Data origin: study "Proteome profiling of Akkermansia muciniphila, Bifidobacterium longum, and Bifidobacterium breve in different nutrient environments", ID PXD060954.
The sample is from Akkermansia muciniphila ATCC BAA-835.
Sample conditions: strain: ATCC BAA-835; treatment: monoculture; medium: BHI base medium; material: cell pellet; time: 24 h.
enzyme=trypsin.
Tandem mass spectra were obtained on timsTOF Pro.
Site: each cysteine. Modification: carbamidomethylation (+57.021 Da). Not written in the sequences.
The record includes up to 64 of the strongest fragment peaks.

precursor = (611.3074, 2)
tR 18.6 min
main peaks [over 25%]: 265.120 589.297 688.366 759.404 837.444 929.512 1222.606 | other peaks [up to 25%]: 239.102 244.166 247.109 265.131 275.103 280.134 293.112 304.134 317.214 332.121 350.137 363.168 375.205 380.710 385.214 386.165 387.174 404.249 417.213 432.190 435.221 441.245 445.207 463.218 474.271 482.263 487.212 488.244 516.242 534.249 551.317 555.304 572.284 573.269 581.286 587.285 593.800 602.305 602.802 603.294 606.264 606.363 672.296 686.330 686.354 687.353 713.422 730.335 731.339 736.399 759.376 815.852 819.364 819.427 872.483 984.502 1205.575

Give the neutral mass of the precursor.
With 1.00728 as the proton mass, (m/z − 1.00728) × 2 = 1220.600 Da.

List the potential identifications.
{"EYGLAVDVMPK": "probable"}

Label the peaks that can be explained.
244.17: y2
265.12: a2
275.10: b2-H2O
293.11: b2
332.12: b3-H2O
350.14: b3
375.21: y3
435.22: a4
445.21: b4-H2O
463.22: b4
474.27: y4
516.24: b5-H2O
534.25: b5
572.28: y5-NH3
589.30: y5
602.31: precursor-H2O 2+
602.80: precursor-NH3 2+
688.37: y6
730.34: b7-H2O
759.40: y7
872.48: y8
929.51: y9

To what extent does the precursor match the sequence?
The m/z calculates to 611.3128, so the error is -8.9 ppm.